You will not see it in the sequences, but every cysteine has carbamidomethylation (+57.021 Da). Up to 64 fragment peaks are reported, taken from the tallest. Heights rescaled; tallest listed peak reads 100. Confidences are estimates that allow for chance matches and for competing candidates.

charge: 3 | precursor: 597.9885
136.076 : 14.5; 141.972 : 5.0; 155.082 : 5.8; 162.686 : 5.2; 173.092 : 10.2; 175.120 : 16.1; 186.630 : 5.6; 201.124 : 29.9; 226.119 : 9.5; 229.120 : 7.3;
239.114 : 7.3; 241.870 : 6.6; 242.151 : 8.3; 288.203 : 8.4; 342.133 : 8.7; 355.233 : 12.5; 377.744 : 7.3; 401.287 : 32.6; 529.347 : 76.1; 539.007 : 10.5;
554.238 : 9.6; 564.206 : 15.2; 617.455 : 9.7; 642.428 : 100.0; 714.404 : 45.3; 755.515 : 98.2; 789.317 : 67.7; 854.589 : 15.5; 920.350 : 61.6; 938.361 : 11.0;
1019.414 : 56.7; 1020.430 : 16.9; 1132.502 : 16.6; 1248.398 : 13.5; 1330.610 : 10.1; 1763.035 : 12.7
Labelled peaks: 173.092 a2; 175.120 y1; 226.119 int. PQ; 242.151 int. LQ; 288.203 y2; 355.233 int. ILQ; 401.287 y3; 529.347 y4; 564.206 b5-18; 642.428 y5; 755.515 y6; 789.317 b7-18; 854.589 y7; 920.350 b8-18; 938.361 b8; 1019.414 b9-18; 1132.502 b10-18
ID: EAEDHPQMVILQLLR
Assignment confidence: 99%
Modified residues: none; Bond coverage: 7 of 14; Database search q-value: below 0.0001; Species: Mus musculus; Residues the ladder does not order: E1-M8

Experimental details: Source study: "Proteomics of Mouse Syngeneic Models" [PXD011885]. The sample was obtained from Mus musculus. Proteins were digested with trypsin. Mass spectrometer: Q Exactive. Fragmentation method: HCD.